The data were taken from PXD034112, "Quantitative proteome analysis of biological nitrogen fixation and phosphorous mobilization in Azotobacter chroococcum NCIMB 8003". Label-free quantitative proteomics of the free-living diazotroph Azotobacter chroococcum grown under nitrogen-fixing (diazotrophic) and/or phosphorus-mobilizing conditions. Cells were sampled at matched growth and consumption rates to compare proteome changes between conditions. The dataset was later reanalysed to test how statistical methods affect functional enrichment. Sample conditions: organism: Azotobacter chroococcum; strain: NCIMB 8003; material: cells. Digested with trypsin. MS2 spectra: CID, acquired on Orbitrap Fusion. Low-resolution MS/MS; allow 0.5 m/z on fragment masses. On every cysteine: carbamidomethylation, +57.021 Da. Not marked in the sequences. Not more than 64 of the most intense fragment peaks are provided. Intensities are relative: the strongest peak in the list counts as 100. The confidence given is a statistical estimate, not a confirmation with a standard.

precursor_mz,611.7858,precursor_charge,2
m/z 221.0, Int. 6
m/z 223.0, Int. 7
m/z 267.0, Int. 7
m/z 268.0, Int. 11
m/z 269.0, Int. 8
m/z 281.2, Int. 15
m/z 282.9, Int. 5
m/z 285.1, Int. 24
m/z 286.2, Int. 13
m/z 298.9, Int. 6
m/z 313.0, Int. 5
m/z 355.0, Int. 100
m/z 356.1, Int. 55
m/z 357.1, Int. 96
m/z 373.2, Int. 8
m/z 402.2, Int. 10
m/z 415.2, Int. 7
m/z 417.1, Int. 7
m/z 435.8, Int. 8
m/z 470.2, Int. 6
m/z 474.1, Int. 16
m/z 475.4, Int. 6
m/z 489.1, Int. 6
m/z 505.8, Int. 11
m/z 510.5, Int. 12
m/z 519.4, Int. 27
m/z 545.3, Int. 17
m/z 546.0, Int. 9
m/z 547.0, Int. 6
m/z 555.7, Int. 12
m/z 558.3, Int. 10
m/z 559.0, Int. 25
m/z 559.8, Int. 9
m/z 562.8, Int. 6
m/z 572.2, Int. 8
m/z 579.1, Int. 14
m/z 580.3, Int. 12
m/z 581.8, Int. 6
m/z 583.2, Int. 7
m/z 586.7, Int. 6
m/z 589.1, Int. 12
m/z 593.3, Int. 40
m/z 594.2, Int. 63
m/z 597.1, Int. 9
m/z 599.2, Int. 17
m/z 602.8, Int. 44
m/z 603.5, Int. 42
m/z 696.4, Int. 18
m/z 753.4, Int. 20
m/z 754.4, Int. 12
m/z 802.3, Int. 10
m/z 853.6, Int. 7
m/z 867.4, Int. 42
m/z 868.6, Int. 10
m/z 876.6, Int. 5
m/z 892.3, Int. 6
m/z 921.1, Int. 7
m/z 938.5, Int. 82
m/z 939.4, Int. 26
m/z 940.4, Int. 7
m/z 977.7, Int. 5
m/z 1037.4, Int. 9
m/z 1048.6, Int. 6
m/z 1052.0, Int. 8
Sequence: NAVANGSDM[+15.9949]TAR
Reliability: 99%
Mods: oxidation on M9 | Chemical formula: C46H79N17O20S | Mass error: +13.3 ppm | Intensity explained: 29% | Cleavages seen: 6 of 11 | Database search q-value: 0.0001 | Order not fixed by the main ion series: N1-A2, S7-A11
Fragment annotation:
696.4 → y6
753.4 → y7
867.4 → y8
938.5 → y9
1037.4 → y10
519.4 → y10 2+
285.1 → b3
470.2 → b5
1048.6 → b11
268.0 → b3-NH3
602.8 → precursor-H2O 2+
754.4 → y7 isotope
939.4 → y9 isotope